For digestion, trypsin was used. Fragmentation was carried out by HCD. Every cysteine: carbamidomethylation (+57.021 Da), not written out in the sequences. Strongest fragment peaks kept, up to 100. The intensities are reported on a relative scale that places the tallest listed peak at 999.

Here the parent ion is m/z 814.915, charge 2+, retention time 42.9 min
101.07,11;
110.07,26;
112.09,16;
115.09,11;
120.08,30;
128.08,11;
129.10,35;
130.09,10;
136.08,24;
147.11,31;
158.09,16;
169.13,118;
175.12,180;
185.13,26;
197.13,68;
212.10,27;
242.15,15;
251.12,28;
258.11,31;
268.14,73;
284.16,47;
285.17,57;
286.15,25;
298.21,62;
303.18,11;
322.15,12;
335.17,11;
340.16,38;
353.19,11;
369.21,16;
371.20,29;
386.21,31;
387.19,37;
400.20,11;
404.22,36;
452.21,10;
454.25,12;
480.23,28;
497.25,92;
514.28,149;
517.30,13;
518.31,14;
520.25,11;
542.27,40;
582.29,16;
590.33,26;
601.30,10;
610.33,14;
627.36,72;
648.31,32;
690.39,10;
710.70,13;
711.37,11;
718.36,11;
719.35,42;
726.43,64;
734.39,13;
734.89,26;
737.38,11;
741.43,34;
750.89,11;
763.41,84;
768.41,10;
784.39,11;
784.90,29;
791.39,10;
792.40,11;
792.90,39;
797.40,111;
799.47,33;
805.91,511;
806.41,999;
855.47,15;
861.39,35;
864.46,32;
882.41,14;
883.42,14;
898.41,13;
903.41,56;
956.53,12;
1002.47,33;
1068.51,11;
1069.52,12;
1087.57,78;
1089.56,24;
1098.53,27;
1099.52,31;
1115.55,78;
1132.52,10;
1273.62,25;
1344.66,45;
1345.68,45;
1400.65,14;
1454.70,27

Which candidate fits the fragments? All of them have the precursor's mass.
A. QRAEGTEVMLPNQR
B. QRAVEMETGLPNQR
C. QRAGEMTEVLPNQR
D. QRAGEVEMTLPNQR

Option C: QRAGEMTEVLPNQR. Ion matches (b and y): 13 for A, 11 for B, 18 for C and 13 for D.

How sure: very high, 99%
Peak labels: 175.12 (y1+), 303.18 (y2+), 514.28 (y4+), 627.36 (y5+), 726.43 (y6+), 855.47 (y7+), 956.53 (y8+), 1087.57 (y9+), 1273.62 (y11+), 1344.66 (y12+), 750.89 (y13++), 285.17 (b2+), 542.27 (b5+), 903.41 (b8+), 452.21 (b8++), 1002.47 (b9+), 1115.55 (b10+), 1454.70 (b13+), 158.09 (y1-NH3+), 286.15 (y2-NH3+), 400.20 (y3-NH3+), 497.25 (y4-NH3+), 610.33 (y5-NH3+), 268.14 (b2-NH3+), 1098.53 (b10-NH3+), 719.35 (b13-NH3++), 101.07 (a1+), 805.91 (parent-H2O++), 806.41 (parent-NH3++), 212.10 (int(PN)), 258.11 (int(AGE)), 340.16 (int(PNQ)), 112.09 (imm. R-NH3)